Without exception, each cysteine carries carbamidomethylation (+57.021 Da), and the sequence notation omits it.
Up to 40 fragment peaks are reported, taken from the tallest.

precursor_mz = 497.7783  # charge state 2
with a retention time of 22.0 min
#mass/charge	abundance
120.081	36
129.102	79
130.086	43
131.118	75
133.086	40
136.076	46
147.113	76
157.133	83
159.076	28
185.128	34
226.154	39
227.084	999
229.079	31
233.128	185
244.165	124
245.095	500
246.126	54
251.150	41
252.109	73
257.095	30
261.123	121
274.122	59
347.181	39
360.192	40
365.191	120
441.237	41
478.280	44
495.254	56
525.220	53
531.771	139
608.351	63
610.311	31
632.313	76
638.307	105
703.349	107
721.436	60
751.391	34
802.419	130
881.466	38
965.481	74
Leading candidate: LCLHNLPK
Match confidence: near certain
Mods: only the fixed ones
Theoretical neutral mass: 993.5430 Da
Backbone bonds with an ion: 6 of 7
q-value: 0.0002
Source protein: RNA-binding protein 28 (RBM28, Q9NW13)
Ion assignments: y1 (147.113), y2 (244.165), y5 (608.351), y6 (721.436), y7 (881.466), y7²⁺ (441.237), b2 (274.122), b5 (638.307), b6 (751.391), y1-H2O (129.102), y1-NH3 (130.086), y2-H2O (226.154), a2 (246.126), a5 (610.311)

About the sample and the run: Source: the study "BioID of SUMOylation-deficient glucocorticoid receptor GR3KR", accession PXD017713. This sample is of Homo sapiens origin. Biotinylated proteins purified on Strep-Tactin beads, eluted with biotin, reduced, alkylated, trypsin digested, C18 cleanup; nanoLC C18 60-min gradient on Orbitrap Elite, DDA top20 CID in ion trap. Recorded for this sample: strain: Flp-In 293 T-REx; material: cells; genotype: BirA*-GR3KR SUMOylation-deficient glucocorticoid receptor (K277,293,703R), tetracycline-inducible; treatment: dexamethasone; time: 6 h; extract: Strep-Tactin biotin pull-down. Proteolysis: trypsin. The fragmentation method was HCD, and the measurements were made on LTQ Orbitrap Elite.